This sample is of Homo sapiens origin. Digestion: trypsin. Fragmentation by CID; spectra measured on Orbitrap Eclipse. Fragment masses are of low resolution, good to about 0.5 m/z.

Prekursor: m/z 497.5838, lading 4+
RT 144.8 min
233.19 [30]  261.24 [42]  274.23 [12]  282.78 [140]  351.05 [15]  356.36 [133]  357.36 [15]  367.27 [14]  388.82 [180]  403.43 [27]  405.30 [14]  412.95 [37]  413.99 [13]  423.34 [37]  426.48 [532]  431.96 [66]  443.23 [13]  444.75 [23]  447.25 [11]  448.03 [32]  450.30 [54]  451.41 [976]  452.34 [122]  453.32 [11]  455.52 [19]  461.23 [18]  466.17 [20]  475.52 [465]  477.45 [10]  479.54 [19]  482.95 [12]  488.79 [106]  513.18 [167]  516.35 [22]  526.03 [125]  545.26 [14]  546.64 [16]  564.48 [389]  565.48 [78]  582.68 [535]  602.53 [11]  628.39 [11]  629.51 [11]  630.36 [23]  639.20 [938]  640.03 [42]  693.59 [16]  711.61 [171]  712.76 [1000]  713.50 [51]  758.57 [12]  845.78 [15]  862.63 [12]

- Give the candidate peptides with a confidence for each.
  [+304.2071]-LK[+304.2071]AEILFLK[+304.2071], probability 98%

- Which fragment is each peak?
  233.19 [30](?)  261.24 [42](?)  274.23 [12](?)  282.78 [140](y2++)  351.05 [15](?)  356.36 [133](y3++)  357.36 [15](?)  367.27 [14](?)  388.82 [180](?)  403.43 [27](?)  405.30 [14](?)  412.95 [37](y4++)  413.99 [13](?)  423.34 [37](?)  426.48 [532](?)  431.96 [66](?)  443.23 [13](?)  444.75 [23](?)  447.25 [11](?)  448.03 [32](?)  450.30 [54](?)  451.41 [976](y1)  452.34 [122](y1 iso1)  453.32 [11](?)  455.52 [19](?)  461.23 [18](?)  466.17 [20](?)  475.52 [465](?)  477.45 [10](?)  479.54 [19](?)  482.95 [12](?)  488.79 [106](?)  513.18 [167](?)  516.35 [22](?)  526.03 [125](b4++)  545.26 [14](?)  546.64 [16](?)  564.48 [389](y2)  565.48 [78](y2 iso1)  582.68 [535](b5++)  602.53 [11](?)  628.39 [11](?)  629.51 [11](?)  630.36 [23](?)  639.20 [938](b6++)  640.03 [42](?)  693.59 [16](?)  711.61 [171](y3)  712.76 [1000](b7++)  713.50 [51](?)  758.57 [12](?)  845.78 [15](?)  862.63 [12](?)

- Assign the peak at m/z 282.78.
  m/z 282.78 is y2++: the last 2 residues (LK), charge 2+.

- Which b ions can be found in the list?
  b4, b5, b6 and b7.

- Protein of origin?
  Rab GTPase-binding effector protein 1 (RABEP1, Q15276), residues 702 to 710.

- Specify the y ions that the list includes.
  y1, y2, y3 and y4.